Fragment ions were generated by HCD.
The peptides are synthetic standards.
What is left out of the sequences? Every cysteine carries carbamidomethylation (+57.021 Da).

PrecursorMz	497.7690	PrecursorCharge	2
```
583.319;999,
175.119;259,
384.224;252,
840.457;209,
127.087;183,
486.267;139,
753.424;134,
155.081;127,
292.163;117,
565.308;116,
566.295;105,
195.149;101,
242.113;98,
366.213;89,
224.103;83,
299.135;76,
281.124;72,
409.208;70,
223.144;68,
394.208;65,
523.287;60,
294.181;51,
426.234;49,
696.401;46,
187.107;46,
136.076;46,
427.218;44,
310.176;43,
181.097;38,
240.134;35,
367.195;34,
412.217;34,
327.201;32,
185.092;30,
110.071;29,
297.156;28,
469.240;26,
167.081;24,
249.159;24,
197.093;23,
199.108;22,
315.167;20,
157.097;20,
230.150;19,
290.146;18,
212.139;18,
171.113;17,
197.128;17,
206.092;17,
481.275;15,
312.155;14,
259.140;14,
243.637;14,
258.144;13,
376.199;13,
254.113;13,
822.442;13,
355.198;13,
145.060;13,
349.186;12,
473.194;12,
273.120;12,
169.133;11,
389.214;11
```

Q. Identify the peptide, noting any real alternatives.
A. {"GPSGLPPVDR": "very strong, 99%"}

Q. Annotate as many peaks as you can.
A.
m/z 127.087: a2
m/z 145.060: internal-SG
m/z 155.081: b2
m/z 157.097: internal-PS-CO
m/z 167.081: internal-PS-H2O
m/z 169.133: internal-PV-CO
m/z 171.113: internal-GL
m/z 175.119: y1
m/z 185.092: internal-PS
m/z 197.128: internal-PV
m/z 224.103: b3-H2O
m/z 240.134: internal-SGL-H2O
m/z 242.113: b3
m/z 258.144: internal-SGL
m/z 273.120: y2-NH3
m/z 281.124: b4-H2O
m/z 290.146: y2
m/z 292.163: y5 2+
m/z 294.181: internal-PPV
m/z 299.135: b4
m/z 312.155: internal-PVD
m/z 355.198: internal-PSGL
m/z 384.224: a5
m/z 389.214: y3
m/z 394.208: b5-H2O
m/z 409.208: internal-PPVD
m/z 412.217: b5
m/z 469.240: y4-NH3
m/z 486.267: y4
m/z 565.308: y5-H2O
m/z 566.295: y5-NH3
m/z 583.319: y5
m/z 696.401: y6
m/z 753.424: y7
m/z 822.442: y8-H2O
m/z 840.457: y8